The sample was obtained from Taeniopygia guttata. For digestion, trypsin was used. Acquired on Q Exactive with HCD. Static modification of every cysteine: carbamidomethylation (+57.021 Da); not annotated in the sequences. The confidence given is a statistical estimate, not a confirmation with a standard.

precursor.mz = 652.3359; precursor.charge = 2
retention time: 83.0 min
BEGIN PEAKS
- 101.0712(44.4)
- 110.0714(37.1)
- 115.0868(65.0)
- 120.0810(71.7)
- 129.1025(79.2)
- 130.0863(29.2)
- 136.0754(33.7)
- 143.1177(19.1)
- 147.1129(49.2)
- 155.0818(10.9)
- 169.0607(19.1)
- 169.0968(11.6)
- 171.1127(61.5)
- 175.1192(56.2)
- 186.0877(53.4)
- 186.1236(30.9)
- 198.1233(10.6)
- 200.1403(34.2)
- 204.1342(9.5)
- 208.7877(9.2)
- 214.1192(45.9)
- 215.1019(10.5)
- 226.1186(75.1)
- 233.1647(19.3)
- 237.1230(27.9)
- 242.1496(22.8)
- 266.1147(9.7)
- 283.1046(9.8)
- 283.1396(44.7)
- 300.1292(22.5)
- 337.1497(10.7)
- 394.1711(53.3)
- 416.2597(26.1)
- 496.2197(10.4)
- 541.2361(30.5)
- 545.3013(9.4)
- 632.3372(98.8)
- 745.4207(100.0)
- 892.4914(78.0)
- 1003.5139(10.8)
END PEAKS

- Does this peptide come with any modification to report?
  No modifications to list.

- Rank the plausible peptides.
  EGPQFISEAAVR (confidence 0.99)

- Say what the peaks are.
  y1 (175.12) | y4 (416.26) | y5 (545.30) | y6 (632.34) | y7 (745.42) | y8 (892.49) | y9-NH3 (1003.51) | b2-H2O (169.06) | b3-H2O (266.11) | b4-H2O (394.17) | b5-H2O (541.24) | internal AAV (242.15) | internal GPQ (283.14) | imm(Q) (101.07) | imm(F) (120.08)

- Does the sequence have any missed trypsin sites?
  None.